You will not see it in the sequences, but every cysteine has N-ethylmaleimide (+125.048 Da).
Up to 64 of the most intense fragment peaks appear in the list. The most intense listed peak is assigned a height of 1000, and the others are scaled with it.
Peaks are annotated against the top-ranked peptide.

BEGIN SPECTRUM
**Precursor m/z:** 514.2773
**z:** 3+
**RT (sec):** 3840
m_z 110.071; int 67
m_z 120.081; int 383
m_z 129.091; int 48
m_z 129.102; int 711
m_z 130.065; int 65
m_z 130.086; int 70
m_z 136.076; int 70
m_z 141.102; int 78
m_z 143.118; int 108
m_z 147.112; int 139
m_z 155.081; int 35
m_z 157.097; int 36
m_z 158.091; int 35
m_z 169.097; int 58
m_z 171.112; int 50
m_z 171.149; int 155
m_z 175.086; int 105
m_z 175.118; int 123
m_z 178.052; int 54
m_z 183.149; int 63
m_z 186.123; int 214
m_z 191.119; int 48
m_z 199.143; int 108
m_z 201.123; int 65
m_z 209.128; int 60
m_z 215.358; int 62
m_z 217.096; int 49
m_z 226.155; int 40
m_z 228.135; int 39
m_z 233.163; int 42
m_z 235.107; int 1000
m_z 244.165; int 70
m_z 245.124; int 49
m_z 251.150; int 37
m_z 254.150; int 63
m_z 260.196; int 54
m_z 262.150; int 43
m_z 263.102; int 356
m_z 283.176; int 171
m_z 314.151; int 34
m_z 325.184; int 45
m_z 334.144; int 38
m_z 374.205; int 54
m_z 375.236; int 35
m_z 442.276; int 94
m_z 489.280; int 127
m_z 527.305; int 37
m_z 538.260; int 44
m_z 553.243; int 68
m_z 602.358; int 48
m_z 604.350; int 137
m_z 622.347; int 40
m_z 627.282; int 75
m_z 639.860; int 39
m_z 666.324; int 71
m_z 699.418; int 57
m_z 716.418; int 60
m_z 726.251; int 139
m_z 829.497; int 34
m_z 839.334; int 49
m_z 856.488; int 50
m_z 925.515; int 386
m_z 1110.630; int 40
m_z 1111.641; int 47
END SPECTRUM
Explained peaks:
ion	m/z
y1	147.112
y2	260.196
y7	925.515
y8++	527.305
y9	1110.630
y10++	604.350
y11++	639.860
b2	263.102
y1-H2O	129.102
y1-NH3	130.086
a2	235.107
PGK internal	283.176
PLN internal	325.184
PLNC internal	553.243
PLNCI internal	666.324
F immonium	120.081
y9 13C	1111.641
Best hit: DFAPGKPLNCIIK
P(correct): 99%
Modified residues: only the fixed ones | Monoisotopic mass: 1539.8119 Da | Explained intensity: 55% | Source protein: Aconitate hydratase, mitochondrial (Aco2, Q9ER34) | Organism: Rattus norvegicus | Precursor neutral mass: 1539.810 Da

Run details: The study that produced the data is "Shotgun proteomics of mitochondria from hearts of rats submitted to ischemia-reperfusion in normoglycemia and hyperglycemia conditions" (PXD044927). The biological source of the sample is Rattus norvegicus. Recorded for this sample: material: cardiac mitochondria; treatment: ex vivo ischemia-reperfusion; medium: hyperglycemic Krebs-Henseleit buffer. Proteins were cut into peptides with trypsin. Instrument: Q Exactive HF.